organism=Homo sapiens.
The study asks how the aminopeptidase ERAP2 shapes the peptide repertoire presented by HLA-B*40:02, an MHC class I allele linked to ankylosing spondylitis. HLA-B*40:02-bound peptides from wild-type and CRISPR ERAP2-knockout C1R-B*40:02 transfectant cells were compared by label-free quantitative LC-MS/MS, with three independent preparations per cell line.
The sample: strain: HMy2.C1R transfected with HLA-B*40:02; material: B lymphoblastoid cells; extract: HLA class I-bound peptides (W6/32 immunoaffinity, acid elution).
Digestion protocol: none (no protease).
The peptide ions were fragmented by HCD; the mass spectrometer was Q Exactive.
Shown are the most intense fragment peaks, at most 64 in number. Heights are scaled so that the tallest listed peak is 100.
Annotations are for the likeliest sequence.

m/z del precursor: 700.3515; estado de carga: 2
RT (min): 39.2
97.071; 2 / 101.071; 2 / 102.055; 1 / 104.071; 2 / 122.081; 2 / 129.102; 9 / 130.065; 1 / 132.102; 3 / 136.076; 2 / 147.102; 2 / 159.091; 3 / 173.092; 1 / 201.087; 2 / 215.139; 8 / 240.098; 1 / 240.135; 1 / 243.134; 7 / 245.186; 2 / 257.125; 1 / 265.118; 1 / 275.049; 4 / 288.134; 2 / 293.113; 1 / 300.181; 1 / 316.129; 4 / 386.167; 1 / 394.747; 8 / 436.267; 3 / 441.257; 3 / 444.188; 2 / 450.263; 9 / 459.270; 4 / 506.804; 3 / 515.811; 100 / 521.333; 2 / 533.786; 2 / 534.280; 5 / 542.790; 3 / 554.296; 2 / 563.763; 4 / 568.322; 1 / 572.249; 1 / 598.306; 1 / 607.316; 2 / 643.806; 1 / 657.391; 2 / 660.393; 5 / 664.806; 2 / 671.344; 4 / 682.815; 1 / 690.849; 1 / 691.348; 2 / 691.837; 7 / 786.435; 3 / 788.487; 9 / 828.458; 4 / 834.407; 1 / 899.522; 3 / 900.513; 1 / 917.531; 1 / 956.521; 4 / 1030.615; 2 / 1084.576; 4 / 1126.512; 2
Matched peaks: 132.102 y1, 828.458 y7, 956.521 y8, 1084.576 y9, 542.790 y9++, 607.316 y10++, 316.129 b2, 444.188 b3, 572.249 b4, 533.786 y9-H2O++, 534.280 y9-NH3++, 598.306 y10-H2O++, 288.134 a2, 691.348 prec-H2O++, 691.837 prec-NH3++, 101.071 imm Q, 102.055 imm E, 159.091 imm W
Best match: WEQQEPGERKL
ID confidence: near certain
Precursor error: -0.5 ppm
Intensity explained: 18%
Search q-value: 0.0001
Source protein: Ribosome biogenesis protein BOP1 (BOP1, Q14137)
Organism: Homo sapiens
Neutral mass: 1398.688 Da
Order not shown by the fragments: E5-K10